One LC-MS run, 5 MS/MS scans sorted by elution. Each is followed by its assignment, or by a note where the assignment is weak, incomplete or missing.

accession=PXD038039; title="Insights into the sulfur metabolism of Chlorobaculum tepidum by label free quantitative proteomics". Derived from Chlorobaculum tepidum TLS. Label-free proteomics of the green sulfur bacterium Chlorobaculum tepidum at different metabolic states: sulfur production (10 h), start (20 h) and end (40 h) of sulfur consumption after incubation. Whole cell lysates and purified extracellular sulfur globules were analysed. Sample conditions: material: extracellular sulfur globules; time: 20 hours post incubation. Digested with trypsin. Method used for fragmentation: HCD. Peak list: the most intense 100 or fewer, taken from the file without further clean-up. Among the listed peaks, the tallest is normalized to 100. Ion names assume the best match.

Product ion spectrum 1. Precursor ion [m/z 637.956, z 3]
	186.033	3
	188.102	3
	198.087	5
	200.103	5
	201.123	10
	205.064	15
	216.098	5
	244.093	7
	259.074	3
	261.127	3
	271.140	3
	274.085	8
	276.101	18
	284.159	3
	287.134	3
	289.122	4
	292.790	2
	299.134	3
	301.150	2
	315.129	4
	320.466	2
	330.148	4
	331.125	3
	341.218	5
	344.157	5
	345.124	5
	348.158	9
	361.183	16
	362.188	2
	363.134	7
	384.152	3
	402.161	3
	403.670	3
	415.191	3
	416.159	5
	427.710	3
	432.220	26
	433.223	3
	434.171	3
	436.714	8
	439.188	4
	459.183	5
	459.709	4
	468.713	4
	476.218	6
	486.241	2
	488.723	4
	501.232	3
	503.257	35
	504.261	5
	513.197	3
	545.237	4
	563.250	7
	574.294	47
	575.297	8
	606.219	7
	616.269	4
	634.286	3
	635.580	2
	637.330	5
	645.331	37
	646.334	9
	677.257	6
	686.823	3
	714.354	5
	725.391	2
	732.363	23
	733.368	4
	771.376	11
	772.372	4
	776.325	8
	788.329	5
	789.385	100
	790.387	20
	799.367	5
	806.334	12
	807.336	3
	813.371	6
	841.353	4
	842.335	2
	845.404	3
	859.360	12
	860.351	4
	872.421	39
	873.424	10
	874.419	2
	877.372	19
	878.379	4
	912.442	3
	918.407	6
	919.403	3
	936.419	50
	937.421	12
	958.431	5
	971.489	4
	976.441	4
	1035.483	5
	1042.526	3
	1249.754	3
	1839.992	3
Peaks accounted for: 361.18 is y3 +GER | 432.22 is y4 +A | 503.26 is y5 +A | 574.29 is y6 +A | 645.33 is y7 +A | 732.36 is y8 +S | 789.39 is y9 +G | 936.42 is y10 +M[+15.9949] | 468.71 is y10^2+ | 1035.48 is y11 +V | 201.12 is b2 +SI | 348.16 is b3 +M[+15.9949] | 476.22 is b4 +Q | 563.25 is b5 +S | 634.29 is b6 +A | 806.33 is b8 +GD | 877.37 is b9 +A | 976.44 is b10 +V | 287.13 is y2-17 | 344.16 is y3-17 | 415.19 is y4-17 | 714.35 is y8-18 | 771.38 is y9-18 | 872.42 is y10-64 | 918.41 is y10-18 | 436.71 is y10-64^2+ | 459.71 is y10-18^2+ | 971.49 is y11-64 | 1042.53 is y12-64 | 284.16 is b3-64 | 330.15 is b3-18 | 545.24 is b5-18 | 616.27 is b6-18 | 788.33 is b8-18 | 813.37 is b9-64 | 859.36 is b9-18 | 860.35 is b9-17 | 912.44 is b10-64 | 958.43 is b10-18 | 188.10 is internal QS-28 | 198.09 is internal QS-18 | 200.10 is internal AAG | 205.06 is internal M[+15.9949]G | 216.10 is internal QS | 244.09 is internal AGD | 261.13 is internal IM[+15.9949] | 271.14 is internal AAAG | 276.10 is internal M[+15.9949]Q | 301.15 is internal SAAA | 315.13 is internal AGDA | 331.13 is internal SAGD | 345.12 is internal M[+15.9949]QS-18 | 363.13 is internal M[+15.9949]QS | 434.17 is internal M[+15.9949]QSA | 362.19 is y3 isotope | 433.22 is y4 isotope | 504.26 is y5 isotope | 575.30 is y6 isotope | 646.33 is y7 isotope | 733.37 is y8 isotope | 790.39 is y9 isotope | 807.34 is b8 isotope | 873.42 is y10-64 isotope | 878.38 is b9 isotope | 919.40 is y10-18 isotope | 937.42 is y10 isotope
Plausible peptides:
1. SIM[+15.9949]QSAGDAVM[+15.9949]GSAAAAGER, 99%
Monoisotopic mass: 1910.8462 Da | Precursor neutral mass: 1910.846 Da

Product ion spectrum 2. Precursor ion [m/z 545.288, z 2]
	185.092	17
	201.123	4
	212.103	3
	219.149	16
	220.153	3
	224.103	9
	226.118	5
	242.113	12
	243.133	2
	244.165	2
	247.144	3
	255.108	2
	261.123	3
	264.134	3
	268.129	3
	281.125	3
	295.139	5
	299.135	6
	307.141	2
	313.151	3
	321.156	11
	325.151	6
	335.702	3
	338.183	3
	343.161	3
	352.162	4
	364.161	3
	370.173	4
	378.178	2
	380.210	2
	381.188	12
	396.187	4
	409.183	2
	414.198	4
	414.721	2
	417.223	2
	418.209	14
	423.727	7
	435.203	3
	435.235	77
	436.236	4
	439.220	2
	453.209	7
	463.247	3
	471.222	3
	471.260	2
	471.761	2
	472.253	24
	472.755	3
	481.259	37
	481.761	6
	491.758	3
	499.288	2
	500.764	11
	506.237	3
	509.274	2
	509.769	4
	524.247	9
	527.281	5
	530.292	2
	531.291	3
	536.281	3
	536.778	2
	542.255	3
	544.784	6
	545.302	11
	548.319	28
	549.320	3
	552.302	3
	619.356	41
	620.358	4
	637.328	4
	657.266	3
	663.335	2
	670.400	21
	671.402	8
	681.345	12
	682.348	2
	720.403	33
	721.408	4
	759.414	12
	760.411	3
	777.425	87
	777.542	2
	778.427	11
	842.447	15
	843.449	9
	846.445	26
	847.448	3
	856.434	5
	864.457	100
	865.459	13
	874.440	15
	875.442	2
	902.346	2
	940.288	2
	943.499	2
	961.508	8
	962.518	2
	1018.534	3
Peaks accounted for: 338.18 is y2 +YR | 435.24 is y3 +P | 548.32 is y4 +I | 619.36 is y5 +A | 720.40 is y6 +T | 777.43 is y7 +G | 864.46 is y8 +S | 961.51 is y9 +P | 481.26 is y9^2+ | 1018.53 is y10 +G | 509.77 is y10^2+ | 226.12 is b3 +AGP | 313.15 is b4 +S | 370.17 is b5 +G | 471.22 is b6 +T | 542.26 is b7 +A | 321.16 is y2-17 | 417.22 is y3-18 | 418.21 is y3-17 | 531.29 is y4-17 | 759.41 is y7-18 | 380.21 is y7-18^2+ | 846.45 is y8-18 | 423.73 is y8-18^2+ | 943.50 is y9-18 | 472.25 is y9-18^2+ | 500.76 is y10-18^2+ | 295.14 is b4-18 | 352.16 is b5-18 | 453.21 is b6-18 | 524.25 is b7-18 | 637.33 is b8-18 | 536.28 is parent-18^2+ | 185.09 is internal PS | 224.10 is internal GPS-18 | 242.11 is internal GPS | 261.12 is internal PY | 299.14 is internal GPSG | 343.16 is internal PSGT | 414.20 is internal PSGTA | 527.28 is internal PSGTAI | 436.24 is y3 isotope | 472.76 is y9-18^2+ isotope | 481.76 is y9^2+ isotope | 549.32 is y4 isotope | 620.36 is y5 isotope | 721.41 is y6 isotope | 760.41 is y7-18 isotope | 778.43 is y7 isotope | 847.45 is y8-18 isotope | 865.46 is y8 isotope | 962.52 is y9 isotope
Plausible peptides:
1. AGPSGTAIPYR, 99%
Monoisotopic mass: 1088.5615 Da | Precursor neutral mass: 1088.561 Da

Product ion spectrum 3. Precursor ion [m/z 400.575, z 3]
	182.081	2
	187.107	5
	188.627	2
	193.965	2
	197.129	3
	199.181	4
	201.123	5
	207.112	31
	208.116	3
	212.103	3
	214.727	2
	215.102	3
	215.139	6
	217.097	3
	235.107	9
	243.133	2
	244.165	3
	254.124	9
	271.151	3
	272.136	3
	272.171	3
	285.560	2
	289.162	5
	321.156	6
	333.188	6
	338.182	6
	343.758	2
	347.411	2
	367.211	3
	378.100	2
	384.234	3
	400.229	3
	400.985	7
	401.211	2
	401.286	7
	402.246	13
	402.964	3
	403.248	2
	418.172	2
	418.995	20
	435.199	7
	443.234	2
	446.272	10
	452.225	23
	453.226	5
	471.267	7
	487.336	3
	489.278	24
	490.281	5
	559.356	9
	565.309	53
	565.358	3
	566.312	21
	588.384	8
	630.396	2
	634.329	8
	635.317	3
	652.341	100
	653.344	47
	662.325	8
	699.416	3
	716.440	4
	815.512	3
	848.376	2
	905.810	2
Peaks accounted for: 487.34 is y4 | 588.38 is y5 +T | 716.44 is y6 +Q | 815.51 is y7 +V | 699.42 is y6-17
Plausible peptides:
1. GIVDVQTIARK, 90%
Monoisotopic mass: 1198.7034 Da | Precursor neutral mass: 1198.703 Da

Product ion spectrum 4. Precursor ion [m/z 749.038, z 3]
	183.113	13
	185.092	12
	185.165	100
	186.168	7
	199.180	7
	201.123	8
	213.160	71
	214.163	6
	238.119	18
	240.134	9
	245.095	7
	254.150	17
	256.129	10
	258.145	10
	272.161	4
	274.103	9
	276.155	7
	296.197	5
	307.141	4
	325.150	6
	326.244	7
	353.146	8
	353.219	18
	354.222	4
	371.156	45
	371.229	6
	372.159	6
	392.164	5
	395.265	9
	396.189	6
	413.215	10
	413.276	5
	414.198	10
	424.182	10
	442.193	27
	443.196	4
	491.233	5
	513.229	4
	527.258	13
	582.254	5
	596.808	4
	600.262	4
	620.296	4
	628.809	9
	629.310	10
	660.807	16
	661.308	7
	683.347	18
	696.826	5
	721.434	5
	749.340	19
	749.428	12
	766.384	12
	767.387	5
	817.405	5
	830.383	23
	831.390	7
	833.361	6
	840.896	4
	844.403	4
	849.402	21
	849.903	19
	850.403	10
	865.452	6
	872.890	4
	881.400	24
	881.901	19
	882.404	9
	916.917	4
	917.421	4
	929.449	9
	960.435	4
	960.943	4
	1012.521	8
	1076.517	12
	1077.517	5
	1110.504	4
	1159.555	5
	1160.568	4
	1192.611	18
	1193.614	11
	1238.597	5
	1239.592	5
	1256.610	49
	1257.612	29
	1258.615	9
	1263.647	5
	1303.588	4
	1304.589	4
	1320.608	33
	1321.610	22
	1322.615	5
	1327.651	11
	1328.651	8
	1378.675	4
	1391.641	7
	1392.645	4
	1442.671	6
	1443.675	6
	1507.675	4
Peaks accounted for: 1327.65 is b13 | 1328.65 is b13 isotope
Plausible peptides:
1. INEDTEAALAALDALPFEEGR, 45%
2. another sequence or form, 55%
Precursor neutral mass: 2244.092 Da

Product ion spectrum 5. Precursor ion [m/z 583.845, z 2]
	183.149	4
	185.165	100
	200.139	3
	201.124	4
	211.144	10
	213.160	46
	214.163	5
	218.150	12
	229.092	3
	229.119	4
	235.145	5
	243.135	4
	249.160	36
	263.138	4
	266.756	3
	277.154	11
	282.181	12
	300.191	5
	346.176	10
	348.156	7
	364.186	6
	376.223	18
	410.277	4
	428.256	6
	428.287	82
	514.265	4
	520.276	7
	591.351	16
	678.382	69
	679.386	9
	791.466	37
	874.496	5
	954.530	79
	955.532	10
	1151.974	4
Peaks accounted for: 218.15 is y2 +AK | 428.29 is y4 +PL | 591.35 is y5 +Y | 678.38 is y6 +S | 791.47 is y7 +I | 954.53 is y8 +Y | 213.16 is b2 +LV | 376.22 is b3 +Y | 200.14 is y2-18 | 201.12 is y2-17 | 410.28 is y4-18 | 185.17 is a2 | 183.15 is internal PL-28 | 211.14 is internal PL | 235.15 is internal VY-28 | 249.16 is internal YI-28 | 263.14 is internal VY | 277.15 is internal YI | 282.18 is internal PLA | 346.18 is internal YIS-18 | 348.16 is internal SYP | 364.19 is internal YIS | 214.16 is b2 isotope | 679.39 is y6 isotope | 955.53 is y8 isotope
Plausible peptides:
1. LVYISYPLAK, 99%
Monoisotopic mass: 1165.6747 Da | Precursor neutral mass: 1165.675 Da